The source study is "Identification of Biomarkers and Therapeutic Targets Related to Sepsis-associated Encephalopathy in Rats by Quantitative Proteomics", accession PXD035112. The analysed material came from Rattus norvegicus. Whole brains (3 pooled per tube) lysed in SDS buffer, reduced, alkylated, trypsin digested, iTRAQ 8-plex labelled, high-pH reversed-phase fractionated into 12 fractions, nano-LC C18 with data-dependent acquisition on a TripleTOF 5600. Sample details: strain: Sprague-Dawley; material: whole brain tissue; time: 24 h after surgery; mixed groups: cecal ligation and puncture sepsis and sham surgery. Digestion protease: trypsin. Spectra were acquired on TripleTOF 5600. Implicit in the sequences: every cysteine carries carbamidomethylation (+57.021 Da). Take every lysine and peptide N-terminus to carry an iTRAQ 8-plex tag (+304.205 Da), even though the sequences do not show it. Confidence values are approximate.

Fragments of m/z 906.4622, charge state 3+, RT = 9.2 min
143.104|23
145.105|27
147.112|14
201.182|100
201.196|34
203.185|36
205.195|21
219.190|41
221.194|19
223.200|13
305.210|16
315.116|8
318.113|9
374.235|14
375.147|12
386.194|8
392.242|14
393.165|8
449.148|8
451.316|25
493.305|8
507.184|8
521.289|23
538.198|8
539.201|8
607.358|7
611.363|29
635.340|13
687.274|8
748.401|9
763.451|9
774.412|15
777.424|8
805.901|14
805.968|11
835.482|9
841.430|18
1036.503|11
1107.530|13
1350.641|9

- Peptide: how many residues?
  15 residues long.

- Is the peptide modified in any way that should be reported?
  Nope.

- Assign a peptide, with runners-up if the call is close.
  SENKNEGQDAMMYCK 0.99

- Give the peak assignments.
  cleaved tag at 305.210, int. DAM at 318.113, b1 at 392.242, y1 at 451.316, b2 at 521.289, b3 at 635.340, b8^2 at 748.401, y3 at 774.412, b9^2 at 805.901, b10^2 at 841.430, y5 at 1036.503, y6 at 1107.530, y8 at 1350.641

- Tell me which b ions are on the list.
  b1, b2, b3, b8, b9 and b10.

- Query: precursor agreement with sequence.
  By calculation the m/z is 906.4535, which means an error of +9.6 ppm.

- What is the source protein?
  Neuroplastin (Nptn, P97546), residues 245 to 259.

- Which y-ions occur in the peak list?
  y1, y3, y5, y6 and y8.